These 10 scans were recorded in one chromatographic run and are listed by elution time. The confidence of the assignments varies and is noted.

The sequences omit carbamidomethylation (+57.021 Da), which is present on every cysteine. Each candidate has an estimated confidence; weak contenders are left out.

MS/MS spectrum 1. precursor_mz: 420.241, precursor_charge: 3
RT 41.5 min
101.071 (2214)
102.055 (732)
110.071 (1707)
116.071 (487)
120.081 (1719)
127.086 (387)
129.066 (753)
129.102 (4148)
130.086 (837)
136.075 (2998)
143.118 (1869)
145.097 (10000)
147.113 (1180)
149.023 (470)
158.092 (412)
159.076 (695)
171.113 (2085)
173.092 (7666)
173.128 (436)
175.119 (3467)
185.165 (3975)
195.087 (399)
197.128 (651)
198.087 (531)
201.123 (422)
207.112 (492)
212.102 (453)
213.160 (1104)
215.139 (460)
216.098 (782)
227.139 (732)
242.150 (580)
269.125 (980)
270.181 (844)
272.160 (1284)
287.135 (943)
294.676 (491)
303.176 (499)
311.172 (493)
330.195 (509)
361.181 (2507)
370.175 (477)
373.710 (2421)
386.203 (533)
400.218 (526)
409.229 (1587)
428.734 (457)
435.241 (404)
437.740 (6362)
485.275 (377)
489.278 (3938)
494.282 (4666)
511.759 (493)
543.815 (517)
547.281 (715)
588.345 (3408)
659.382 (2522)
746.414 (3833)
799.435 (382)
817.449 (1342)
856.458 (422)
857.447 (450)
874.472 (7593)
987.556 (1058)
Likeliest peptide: TAVLGASAVKGER - confident, 99%
Formula: C53H95N17O18; Explained intensity: 79%
Peaks accounted for: y1 at 175.119, y3 at 361.181, y4 at 489.278, y5 at 588.345, y5(2+) at 294.676, y6 at 659.382, y6(2+) at 330.195, y7 at 746.414, y7(2+) at 373.710, y8 at 817.449, y8(2+) at 409.229, y9 at 874.472, y9(2+) at 437.740, y10 at 987.556, y10(2+) at 494.282, y11(2+) at 543.815, b2 at 173.092, b3 at 272.160, y1-17 at 158.092, y2-17 at 287.135, y8-18 at 799.435, y9-18 at 856.458, y9-17 at 857.447, y9-18(2+) at 428.734, y10-18(2+) at 485.275, a2 at 145.097, internal GA-28 at 101.071, internal GA at 129.066, internal AV-28 at 143.118, internal AS at 159.076, internal AV at 171.113, internal VL-28 at 185.165, internal GAS-18 at 198.087, internal VL at 213.160, internal GAS at 216.098, internal LGA at 242.150, internal VLG at 270.181, imm. E at 102.055

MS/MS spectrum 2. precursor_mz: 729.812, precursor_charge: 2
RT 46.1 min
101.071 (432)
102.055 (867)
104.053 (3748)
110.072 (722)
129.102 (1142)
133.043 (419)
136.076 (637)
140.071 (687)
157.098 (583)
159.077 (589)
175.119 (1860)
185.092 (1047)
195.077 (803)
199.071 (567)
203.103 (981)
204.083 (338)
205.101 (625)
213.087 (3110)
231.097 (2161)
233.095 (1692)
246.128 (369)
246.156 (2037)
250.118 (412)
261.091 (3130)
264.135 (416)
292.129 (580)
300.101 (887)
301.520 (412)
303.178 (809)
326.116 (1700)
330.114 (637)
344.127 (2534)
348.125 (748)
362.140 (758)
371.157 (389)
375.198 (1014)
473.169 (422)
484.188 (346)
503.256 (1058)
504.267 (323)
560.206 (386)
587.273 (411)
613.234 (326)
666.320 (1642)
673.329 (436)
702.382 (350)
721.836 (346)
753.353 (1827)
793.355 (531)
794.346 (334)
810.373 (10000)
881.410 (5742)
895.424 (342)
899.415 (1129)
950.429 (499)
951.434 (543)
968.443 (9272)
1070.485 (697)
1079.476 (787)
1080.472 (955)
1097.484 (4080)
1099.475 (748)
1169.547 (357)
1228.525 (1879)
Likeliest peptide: ETMESAGSYQEAR - confident, 99%
Formula: C58H91N17O25S; Explained intensity: 79%
Peaks accounted for: y1 at 175.119, y2 at 246.156, y3 at 375.198, y4 at 503.256, y5 at 666.320, y6 at 753.353, y7 at 810.373, y8 at 881.410, y9 at 968.443, y10 at 1097.484, y11 at 1228.525, b2 at 231.097, b3 at 362.140, y9-18 at 950.429, y10-18 at 1079.476, b2-18 at 213.087, b3-18 at 344.127, b4-18 at 473.169, b5-18 at 560.206, a1 at 102.055, a2 at 203.103, internal SA at 159.077, internal TM-28 at 205.101, internal TM at 233.095, internal ME at 261.091, internal YQ-28 at 264.135, internal YQ at 292.129, internal MES-18 at 330.114, internal MES at 348.125, imm. Q at 101.071, imm. M at 104.053, imm. Y at 136.076, y9-18 iso1 at 951.434, y10-18 iso1 at 1080.472

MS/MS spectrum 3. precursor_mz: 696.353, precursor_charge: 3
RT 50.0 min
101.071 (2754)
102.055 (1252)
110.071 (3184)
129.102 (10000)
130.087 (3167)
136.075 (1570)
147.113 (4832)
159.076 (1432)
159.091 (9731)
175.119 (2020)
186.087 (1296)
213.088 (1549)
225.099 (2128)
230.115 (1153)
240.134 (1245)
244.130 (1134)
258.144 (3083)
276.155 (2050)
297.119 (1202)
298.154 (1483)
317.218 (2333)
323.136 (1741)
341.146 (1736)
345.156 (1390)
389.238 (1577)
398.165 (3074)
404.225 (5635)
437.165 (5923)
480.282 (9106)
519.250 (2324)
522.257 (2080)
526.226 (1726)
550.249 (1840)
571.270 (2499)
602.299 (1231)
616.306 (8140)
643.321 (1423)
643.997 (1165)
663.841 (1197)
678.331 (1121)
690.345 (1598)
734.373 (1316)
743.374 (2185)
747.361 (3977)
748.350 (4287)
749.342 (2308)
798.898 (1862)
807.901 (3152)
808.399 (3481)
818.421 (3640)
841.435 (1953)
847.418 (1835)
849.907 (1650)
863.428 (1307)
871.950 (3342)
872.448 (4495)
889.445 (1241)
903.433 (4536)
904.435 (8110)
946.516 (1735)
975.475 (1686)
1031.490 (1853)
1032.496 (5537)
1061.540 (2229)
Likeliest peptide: TGWKESISHDKATQELEK - confident, 99%
Formula: C90H143N25O32; Explained intensity: 45%
Peaks accounted for: y1 at 147.113, y2 at 276.155, y3 at 389.238, y7 at 818.421, y8 at 946.516, y9 at 1061.540, y11(2+) at 643.321, y13(2+) at 743.374, y14(2+) at 807.901, y15(2+) at 871.950, b2 at 159.076, b3 at 345.156, b5 at 602.299, b8 at 889.445, b10(2+) at 571.270, b15(2+) at 849.907, y1-18 at 129.102, y1-17 at 130.087, y2-18 at 258.144, y13-18(2+) at 734.373, y14-18(2+) at 798.898, y15-17(2+) at 863.428, precursor-18(3+) at 690.345, imm. Q at 101.071, imm. E at 102.055, imm. H at 110.071, imm. W at 159.091, y14(2+) iso1 at 808.399, y15(2+) iso1 at 872.448

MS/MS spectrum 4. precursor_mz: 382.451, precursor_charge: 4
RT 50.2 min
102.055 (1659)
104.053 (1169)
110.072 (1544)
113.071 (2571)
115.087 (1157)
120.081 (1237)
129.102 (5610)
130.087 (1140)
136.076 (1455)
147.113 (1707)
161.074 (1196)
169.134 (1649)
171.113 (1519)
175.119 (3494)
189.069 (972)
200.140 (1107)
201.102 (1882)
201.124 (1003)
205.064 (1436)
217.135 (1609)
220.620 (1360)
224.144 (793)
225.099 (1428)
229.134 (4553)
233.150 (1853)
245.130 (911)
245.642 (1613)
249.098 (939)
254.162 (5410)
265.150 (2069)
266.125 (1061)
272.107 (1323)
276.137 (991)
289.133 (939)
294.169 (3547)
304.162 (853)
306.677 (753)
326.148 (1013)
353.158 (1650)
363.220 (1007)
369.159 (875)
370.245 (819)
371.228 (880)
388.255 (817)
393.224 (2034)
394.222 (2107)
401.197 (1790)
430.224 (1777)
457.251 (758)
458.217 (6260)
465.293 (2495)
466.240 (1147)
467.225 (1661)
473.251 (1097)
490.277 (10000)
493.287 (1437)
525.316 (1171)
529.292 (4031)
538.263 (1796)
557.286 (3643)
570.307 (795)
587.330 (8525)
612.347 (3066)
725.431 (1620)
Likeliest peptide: CKPVEGMLSHQLK - confident, 99%
Formula: C65H111N19O19S2; Explained intensity: 21%
Peaks accounted for: y1 at 147.113, y3 at 388.255, y4 at 525.316, y5 at 612.347, y5(2+) at 306.677, y6 at 725.431, y6(2+) at 363.220, y8(2+) at 457.251, b2 at 289.133, y1-18 at 129.102, y1-17 at 130.087, y3-18 at 370.245, y3-17 at 371.228, b2-17 at 272.107, b3-17 at 369.159, imm. E at 102.055, imm. M at 104.053, imm. H at 110.072

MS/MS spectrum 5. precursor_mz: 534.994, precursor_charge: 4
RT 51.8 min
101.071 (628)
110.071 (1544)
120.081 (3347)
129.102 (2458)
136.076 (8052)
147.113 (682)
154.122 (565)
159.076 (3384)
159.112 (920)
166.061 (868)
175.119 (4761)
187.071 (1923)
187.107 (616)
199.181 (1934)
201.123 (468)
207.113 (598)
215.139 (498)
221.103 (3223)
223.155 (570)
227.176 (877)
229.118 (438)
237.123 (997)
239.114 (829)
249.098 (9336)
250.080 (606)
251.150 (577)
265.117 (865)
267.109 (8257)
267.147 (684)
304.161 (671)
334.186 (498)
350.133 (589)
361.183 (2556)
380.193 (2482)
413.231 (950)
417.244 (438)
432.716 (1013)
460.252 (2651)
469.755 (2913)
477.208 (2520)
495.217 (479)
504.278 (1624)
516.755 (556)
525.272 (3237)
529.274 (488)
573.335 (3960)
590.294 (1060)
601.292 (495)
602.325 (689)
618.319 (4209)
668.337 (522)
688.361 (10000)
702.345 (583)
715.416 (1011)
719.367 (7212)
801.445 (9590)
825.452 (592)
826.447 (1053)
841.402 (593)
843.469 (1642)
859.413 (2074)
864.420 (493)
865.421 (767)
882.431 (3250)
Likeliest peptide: FFDGTGGNNHGVEHYQTTR - possible, 60%
Peaks accounted for: y1 at 175.119, y5 at 668.337, a2 at 267.147, imm. Q at 101.071, imm. H at 110.071, imm. F at 120.081, imm. Y at 136.076
Further peaks fit a co-eluting peptide: EHIDLVADR (2+), giving b2 at 267.109, y3 at 361.183, b3 at 380.193, y4 at 460.252, b4 at 495.217, y5 at 573.335, y6 at 688.361, y7 at 801.445

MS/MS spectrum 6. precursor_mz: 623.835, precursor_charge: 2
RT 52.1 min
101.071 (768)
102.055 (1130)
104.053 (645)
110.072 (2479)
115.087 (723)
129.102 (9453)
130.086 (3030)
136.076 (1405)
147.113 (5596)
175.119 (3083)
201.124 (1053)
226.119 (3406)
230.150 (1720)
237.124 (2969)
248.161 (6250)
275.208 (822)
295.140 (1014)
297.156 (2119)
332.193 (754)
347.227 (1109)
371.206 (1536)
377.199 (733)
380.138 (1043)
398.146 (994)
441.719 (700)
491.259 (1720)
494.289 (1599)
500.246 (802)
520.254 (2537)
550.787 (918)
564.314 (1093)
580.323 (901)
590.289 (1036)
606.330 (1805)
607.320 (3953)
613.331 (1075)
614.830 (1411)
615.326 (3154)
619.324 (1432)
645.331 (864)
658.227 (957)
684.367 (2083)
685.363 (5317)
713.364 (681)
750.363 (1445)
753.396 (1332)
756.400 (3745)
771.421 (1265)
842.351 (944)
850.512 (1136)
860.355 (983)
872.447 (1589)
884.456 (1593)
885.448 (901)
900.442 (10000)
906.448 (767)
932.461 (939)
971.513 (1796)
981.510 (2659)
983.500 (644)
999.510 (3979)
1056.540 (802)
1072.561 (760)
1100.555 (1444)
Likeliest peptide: RVDELASEVTK - confident, 99%
Formula: C52H91N15O20; Explained intensity: 49%
Peaks accounted for: y1 at 147.113, y2 at 248.161, y3 at 347.227, b3 at 371.206, b4 at 500.246, b5 at 613.331, b6 at 684.367, b8 at 900.442, b9 at 999.510, b10 at 1100.555, b10(2+) at 550.787, y1-18 at 129.102, y1-17 at 130.086, y2-18 at 230.150, y10-18 at 1072.561, b7-18 at 753.396, b7-18(2+) at 377.199, b8-18(2+) at 441.719, a8 at 872.447, a9 at 971.513, precursor-18(2+) at 614.830, precursor-17(2+) at 615.326, internal VT at 201.124, imm. E at 102.055

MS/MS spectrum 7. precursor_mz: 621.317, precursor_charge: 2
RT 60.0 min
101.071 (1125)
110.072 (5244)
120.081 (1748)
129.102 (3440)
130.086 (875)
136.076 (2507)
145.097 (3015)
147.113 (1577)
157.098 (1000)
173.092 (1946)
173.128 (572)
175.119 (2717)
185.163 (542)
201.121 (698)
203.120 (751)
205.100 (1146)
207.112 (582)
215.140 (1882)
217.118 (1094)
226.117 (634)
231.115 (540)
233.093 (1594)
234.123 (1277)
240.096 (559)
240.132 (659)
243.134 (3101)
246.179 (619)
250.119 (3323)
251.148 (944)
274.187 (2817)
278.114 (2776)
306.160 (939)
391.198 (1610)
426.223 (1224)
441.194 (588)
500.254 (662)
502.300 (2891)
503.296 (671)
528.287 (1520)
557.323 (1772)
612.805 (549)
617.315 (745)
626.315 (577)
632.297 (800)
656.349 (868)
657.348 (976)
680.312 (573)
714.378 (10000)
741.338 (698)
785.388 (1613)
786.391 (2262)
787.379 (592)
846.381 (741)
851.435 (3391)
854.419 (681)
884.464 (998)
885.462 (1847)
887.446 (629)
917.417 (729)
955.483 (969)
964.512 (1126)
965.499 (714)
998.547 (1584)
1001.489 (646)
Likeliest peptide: NYLHPDVEVR - confident, 99%
Formula: C55H84N16O17; Explained intensity: 42%
Peaks accounted for: y1 at 175.119, y2 at 274.187, y4 at 502.300, y6 at 714.378, y7 at 851.435, y7(2+) at 426.223, y8 at 964.512, b2 at 278.114, b3 at 391.198, a2 at 250.119, precursor-17(2+) at 612.805, internal LH at 251.148, imm. H at 110.072, imm. Y at 136.076

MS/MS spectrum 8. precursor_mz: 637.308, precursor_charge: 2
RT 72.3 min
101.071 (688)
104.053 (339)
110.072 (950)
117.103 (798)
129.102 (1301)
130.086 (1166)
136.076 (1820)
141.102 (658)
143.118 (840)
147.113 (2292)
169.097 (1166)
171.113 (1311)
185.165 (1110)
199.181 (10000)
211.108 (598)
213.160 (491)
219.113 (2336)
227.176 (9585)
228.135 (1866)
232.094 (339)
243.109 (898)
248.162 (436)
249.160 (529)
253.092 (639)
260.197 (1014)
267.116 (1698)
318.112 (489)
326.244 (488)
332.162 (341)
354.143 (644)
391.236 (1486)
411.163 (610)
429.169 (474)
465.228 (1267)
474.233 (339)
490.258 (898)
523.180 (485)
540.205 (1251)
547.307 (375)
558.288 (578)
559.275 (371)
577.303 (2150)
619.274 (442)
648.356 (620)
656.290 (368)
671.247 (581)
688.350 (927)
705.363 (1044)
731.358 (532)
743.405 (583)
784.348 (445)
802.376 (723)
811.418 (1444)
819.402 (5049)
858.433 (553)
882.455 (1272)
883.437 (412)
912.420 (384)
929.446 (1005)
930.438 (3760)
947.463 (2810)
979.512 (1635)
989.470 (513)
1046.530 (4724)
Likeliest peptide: YMPAYTGEITK - confident, 99%
Formula: C58H88N12O18S; Explained intensity: 18%
Peaks accounted for: y1 at 147.113, y2 at 248.162, y5 at 547.307, y6 at 648.356, y7 at 811.418, y8 at 882.455, y9 at 979.512, y9(2+) at 490.258, y1-18 at 129.102, y1-17 at 130.086, a2 at 267.116, imm. M at 104.053, imm. Y at 136.076
Further peaks fit a co-eluting peptide: LLVQNQGEMLK (2+), giving b2 at 227.176, y2 at 260.197, b3 at 326.244, y3 at 391.236, y5 at 577.303, y6 at 705.363, y7 at 819.402, y8 at 947.463, y9 at 1046.530

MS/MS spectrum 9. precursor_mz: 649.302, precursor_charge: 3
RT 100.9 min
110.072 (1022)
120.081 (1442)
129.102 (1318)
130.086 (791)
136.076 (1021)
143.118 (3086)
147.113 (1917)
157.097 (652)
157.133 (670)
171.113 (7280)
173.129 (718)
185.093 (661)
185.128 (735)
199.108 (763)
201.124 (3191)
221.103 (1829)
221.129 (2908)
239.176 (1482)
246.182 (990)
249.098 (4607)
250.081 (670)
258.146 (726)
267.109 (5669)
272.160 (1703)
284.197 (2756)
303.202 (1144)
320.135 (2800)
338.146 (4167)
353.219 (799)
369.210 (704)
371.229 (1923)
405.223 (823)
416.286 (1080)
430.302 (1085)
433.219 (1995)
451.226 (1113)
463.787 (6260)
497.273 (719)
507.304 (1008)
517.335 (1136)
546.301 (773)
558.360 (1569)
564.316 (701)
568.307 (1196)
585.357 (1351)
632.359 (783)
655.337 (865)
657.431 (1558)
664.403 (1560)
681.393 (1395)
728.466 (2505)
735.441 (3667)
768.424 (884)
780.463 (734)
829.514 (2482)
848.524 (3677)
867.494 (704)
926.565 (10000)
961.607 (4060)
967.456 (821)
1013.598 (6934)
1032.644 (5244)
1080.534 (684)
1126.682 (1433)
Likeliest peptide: TFSMNEGVIYCVNHFK - possible, 60%
Peaks accounted for: y1 at 147.113, y7 at 967.456, y8 at 1080.534, y1-18 at 129.102, y1-17 at 130.086, a2 at 221.129, imm. H at 110.072, imm. F at 120.081, imm. Y at 136.076
Further peaks fit a co-eluting peptide: VAISPTAVQALVK (2+), giving b2 at 171.113, y2 at 246.182, b3 at 284.197, b4 at 371.229, y4 at 430.302, y5 at 558.360, y6 at 657.431, y7 at 728.466, y8 at 829.514, b9 at 867.494, y9 at 926.565, y10 at 1013.598, y11 at 1126.682

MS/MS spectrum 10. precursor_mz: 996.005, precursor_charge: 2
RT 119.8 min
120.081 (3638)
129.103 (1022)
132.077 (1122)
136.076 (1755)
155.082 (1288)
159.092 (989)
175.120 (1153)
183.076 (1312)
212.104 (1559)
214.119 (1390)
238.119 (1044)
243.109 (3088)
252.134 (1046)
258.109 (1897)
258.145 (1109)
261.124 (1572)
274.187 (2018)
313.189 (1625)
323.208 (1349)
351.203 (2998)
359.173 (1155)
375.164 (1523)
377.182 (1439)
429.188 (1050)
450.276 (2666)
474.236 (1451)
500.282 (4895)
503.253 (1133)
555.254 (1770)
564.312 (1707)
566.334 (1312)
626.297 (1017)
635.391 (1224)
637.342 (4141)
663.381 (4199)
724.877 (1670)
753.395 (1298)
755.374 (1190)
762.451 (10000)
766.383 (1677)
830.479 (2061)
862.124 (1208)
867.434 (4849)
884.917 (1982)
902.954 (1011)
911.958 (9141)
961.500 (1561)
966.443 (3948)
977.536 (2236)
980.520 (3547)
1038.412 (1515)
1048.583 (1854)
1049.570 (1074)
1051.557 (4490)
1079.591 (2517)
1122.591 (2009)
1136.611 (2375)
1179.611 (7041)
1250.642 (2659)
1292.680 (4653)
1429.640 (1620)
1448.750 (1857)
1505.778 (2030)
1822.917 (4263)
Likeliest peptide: NQWSAENLAFGSGGALLQK - probable, 90%
Formula: C88H135N25O28; Explained intensity: 11%
Peaks accounted for: y9 at 830.479, y10 at 977.536, y11 at 1048.583, b2 at 243.109, b3 at 429.188, y1-18 at 129.103, y2-17 at 258.145, imm. F at 120.081, imm. W at 159.092

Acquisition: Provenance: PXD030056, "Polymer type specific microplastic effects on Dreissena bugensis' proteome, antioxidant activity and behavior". Organism(s): Dreissena rostriformis bugensis. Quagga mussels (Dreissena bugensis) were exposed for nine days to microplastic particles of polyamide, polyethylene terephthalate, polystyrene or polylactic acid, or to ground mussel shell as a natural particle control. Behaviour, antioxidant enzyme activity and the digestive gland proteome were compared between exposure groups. Proteolysis was carried out with trypsin. These spectra were measured on Q Exactive HF-X.